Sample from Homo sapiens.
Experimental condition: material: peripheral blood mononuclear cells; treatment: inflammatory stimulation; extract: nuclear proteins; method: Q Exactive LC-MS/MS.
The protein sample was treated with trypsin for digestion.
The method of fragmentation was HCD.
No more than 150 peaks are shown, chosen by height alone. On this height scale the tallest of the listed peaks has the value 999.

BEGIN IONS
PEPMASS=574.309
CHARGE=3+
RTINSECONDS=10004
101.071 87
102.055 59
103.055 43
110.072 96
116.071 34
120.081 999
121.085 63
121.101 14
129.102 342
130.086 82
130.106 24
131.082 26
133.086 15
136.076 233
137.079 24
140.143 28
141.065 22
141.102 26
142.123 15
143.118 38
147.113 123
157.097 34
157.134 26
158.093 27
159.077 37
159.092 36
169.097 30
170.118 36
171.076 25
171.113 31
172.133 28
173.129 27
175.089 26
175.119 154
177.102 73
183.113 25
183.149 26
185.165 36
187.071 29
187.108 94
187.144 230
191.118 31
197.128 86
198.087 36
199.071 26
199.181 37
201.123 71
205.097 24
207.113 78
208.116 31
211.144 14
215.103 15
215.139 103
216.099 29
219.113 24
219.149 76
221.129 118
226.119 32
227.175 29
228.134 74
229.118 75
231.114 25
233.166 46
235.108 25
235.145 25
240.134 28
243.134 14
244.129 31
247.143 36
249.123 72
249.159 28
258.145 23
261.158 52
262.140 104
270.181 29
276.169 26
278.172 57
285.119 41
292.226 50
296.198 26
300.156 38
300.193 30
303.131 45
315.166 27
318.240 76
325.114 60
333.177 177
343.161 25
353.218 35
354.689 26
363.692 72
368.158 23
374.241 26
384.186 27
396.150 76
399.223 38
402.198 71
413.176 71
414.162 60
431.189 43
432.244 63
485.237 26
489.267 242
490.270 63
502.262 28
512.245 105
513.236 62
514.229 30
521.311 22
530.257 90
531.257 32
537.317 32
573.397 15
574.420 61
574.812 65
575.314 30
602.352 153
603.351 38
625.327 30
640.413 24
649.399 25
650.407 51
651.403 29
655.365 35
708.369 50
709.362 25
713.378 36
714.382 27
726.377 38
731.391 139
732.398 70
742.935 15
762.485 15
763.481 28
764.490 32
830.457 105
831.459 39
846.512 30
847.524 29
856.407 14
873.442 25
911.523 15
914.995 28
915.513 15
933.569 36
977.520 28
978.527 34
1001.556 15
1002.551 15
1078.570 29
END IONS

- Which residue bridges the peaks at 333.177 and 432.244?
  The peaks are 99.067 apart, matching valine (V) with residue mass 99.068.

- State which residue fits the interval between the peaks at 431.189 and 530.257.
  A gap of 99.068 fits valine (V), residue mass 99.068.

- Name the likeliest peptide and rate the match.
  #1 QSGSAVITFVEIGVADK: 98%

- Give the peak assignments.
  120.08 = immonium F | 129.10 = y1-18 | 489.27 = y5 | 187.14 = internal IT-28 | 333.18 = y3 | 602.35 = y6 | 731.39 = y7 | 147.11 = y1 | 221.13 = internal TF-28 | 830.46 = y8 | 512.25 = b6-18 | 262.14 = y2 | 215.14 = internal IT | 530.26 = b6 | 101.07 = a1 | 197.13 = internal IT-18 | 130.09 = y1-17 | 219.15 = internal FV-28 | 229.12 = internal VE | 228.13 = internal GVA | 249.12 = internal TF | 413.18 = b5-18 | 201.12 = internal VE-28 | 732.40 = y7+i | 490.27 = y5+i | 121.09 = immonium F+i | 432.24 = y4 | 513.24 = b6-17 | 414.16 = b5-17 | 102.06 = immonium E | 303.13 = internal SGSA | 431.19 = b5 | 831.46 = y8+i | 399.22 = internal VEIG | 603.35 = y6+i | 143.12 = internal AV-28 | 300.16 = internal EIG | 726.38 = b8-18 | 159.08 = internal SA | 713.38 = y7-18 | 247.14 = internal FV | 198.09 = b2-18 | 157.10 = internal GV | 978.53 = y9+i | 531.26 = b6+i | 244.13 = y2-18 | 171.11 = internal AV | 625.33 = b7-18 | 187.07 = internal AD | 216.10 = b2 | 270.18 = internal IGV | 1078.57 = y10 | 502.26 = a6 | 240.13 = internal SAV-18 | 977.52 = y9 | 714.38 = y7-18+i | 315.17 = y3-18 | 199.07 = b2-17 | 131.08 = internal SA-28 | 231.11 = internal TF-18 | 343.16 = internal GVAD | 873.44 = b9-18 | 130.11 = y1-18+i | 258.15 = internal SAV | 141.07 = internal SA-18 | 243.13 = internal EI

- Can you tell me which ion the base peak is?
  It is immonium F at m/z 120.081: the immonium ion of phenylalanine.

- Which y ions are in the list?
  y1, y2, y3, y4, y5, y6, y7, y8, y9 and y10.

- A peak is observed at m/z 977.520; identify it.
  m/z 977.520: y9, the last 9 residues (FVEIGVADK), charge 1+.